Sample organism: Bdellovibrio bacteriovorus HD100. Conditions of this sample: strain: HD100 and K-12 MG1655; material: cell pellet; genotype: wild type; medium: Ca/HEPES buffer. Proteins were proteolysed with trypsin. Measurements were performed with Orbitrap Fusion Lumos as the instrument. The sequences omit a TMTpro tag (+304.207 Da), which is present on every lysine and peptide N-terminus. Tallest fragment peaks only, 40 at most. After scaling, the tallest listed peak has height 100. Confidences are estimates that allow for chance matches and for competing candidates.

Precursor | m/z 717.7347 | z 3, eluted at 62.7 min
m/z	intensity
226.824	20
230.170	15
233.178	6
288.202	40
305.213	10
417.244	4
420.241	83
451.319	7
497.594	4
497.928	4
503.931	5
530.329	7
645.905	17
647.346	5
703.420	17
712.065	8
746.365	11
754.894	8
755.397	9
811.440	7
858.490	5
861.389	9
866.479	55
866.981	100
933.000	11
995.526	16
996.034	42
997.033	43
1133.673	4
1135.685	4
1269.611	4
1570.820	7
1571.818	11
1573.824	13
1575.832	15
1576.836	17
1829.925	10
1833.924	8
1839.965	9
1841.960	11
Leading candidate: DPNDDKNTILEIR, probability 0.99
Modified residues: only the fixed ones | Elemental formula: C80[13C]14H157N21[15N]4O31 | Explained intensity: 57% | Backbone bonds with an ion: 8 of 12 | Protein match: Peptide chain release factor 1 (prfA, Q6MRK9) | Order not shown by the fragments: P2-D4, N7-T8, I12-R13
Annotation: 288.202 y2+; 417.244 y3+; 530.329 y4+; 645.905 y8++; 703.420 y9++; 866.479 y12++; 420.241 b1+; 746.365 b4+; 861.389 b5+; 647.346 b6++; 754.894 b8++; 811.440 b9++; 712.065 prec-NH3+++; 305.213 whole tag; 755.397 b8++ iso1; 866.981 y12++ iso1